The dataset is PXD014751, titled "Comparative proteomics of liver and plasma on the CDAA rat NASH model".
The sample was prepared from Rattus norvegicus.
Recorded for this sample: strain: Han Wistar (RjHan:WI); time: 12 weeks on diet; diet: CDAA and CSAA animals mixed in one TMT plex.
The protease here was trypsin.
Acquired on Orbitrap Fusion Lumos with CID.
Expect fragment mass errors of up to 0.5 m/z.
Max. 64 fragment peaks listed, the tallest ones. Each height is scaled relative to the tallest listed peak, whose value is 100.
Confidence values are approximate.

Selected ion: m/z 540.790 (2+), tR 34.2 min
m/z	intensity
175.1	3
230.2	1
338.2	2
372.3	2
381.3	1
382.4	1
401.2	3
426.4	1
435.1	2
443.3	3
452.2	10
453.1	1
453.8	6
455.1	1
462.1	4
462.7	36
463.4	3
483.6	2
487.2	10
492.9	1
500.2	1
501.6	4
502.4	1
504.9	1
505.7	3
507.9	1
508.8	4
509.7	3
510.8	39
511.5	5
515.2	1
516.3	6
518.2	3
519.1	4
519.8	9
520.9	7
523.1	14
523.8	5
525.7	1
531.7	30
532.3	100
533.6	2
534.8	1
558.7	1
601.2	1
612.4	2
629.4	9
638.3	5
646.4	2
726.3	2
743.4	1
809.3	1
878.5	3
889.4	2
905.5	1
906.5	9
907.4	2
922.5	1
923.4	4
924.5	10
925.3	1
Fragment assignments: 175.1 y1 +R, 452.2 y3 +NY, 638.3 y5 +GE, 443.3 b2 +(tmt)-GR, 629.4 b4 +GE, 906.5 b6 +NY, 453.8 b6++, 878.5 a6, 531.7 precursor-H2O++, 453.1 y3 isotope, 907.4 b6 isotope
Sequence: (tmt)-GRGENYR (90%)
Mods: a TMT 6/10/11-plex tag on the N-terminus; Share of listed intensity explained: 20%; Bonds covered: 3 of 6; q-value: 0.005; From protein: Plasminogen (Plg, Q01177); Location: 278-284; Order taken from the database: G1-R2, G3-E4, N5-Y6